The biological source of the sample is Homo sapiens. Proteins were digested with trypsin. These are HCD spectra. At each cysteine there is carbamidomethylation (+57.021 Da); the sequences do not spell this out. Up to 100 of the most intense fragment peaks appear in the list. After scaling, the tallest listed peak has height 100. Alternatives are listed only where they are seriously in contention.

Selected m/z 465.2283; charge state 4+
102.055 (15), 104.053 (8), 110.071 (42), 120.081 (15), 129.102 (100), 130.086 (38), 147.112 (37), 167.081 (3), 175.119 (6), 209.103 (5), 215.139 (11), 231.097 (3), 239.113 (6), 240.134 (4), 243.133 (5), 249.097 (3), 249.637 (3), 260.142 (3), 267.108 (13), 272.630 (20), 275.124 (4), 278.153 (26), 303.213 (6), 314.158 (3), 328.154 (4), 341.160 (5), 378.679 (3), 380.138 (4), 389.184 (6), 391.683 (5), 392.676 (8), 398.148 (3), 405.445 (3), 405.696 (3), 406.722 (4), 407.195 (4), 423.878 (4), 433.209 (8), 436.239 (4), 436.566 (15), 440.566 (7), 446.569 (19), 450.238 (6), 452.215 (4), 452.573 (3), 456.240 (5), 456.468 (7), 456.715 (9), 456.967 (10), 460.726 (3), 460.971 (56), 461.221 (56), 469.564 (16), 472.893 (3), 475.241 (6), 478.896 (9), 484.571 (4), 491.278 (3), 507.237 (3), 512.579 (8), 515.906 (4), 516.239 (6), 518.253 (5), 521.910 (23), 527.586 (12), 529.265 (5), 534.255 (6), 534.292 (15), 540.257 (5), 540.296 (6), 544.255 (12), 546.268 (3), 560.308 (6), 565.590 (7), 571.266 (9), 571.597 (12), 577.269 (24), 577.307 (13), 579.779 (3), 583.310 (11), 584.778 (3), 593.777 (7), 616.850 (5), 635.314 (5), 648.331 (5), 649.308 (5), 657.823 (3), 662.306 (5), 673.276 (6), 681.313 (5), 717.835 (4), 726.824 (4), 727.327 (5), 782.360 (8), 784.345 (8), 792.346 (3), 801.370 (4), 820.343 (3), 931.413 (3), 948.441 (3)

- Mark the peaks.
  y1 = 147.112, y2 = 278.153, y3 = 407.195, y4 = 544.255, y4²⁺ = 272.630, y5 = 681.313, y5²⁺ = 341.160, y6 = 782.360, y6²⁺ = 391.683, y8²⁺ = 529.265, y12³⁺ = 534.255, y13³⁺ = 577.269, b6 = 801.370, b7 = 948.441, b10²⁺ = 657.823, b11³⁺ = 484.571, b12³⁺ = 527.586, b13³⁺ = 571.266, y1-H2O = 129.102, y1-NH3 = 130.086, y2-H2O = 260.142, y3-H2O = 389.184, y9-H2O²⁺ = 584.778, b2-H2O = 240.134, b5-NH3²⁺ = 328.154, b6-NH3 = 784.345, b6-NH3²⁺ = 392.676, b7-NH3 = 931.413, b10-NH3²⁺ = 649.308, b11-NH3²⁺ = 717.835, precursor-H2O⁴⁺ = 460.726, precursor-NH3⁴⁺ = 460.971, internal TH = 239.113, internal HE-H2O = 249.097, internal HE = 267.108, internal HH = 275.124, internal HEM-H2O = 380.138, internal HEM = 398.148, Imm-E = 102.055, Imm-M = 104.053, Imm-H = 110.071, Imm-F = 120.081, precursor-NH3⁴⁺+i = 461.221, b13³⁺+i = 571.597

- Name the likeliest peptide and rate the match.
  {"KEREEEFKTHHEMK": "confident, 99%"}

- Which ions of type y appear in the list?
  y1, y2, y3, y4, y5, y6, y8, y12 and y13.

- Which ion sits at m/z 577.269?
  m/z 577.269 is assigned as y13³⁺, that is, the last 13 residues (EREEEFKTHHEMK), charge 3+.

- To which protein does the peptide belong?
  Bcl-2-associated transcription factor 1 (BCLAF1, Q9NYF8), residues 771 to 784.

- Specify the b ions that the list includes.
  b6, b7, b10, b11, b12 and b13.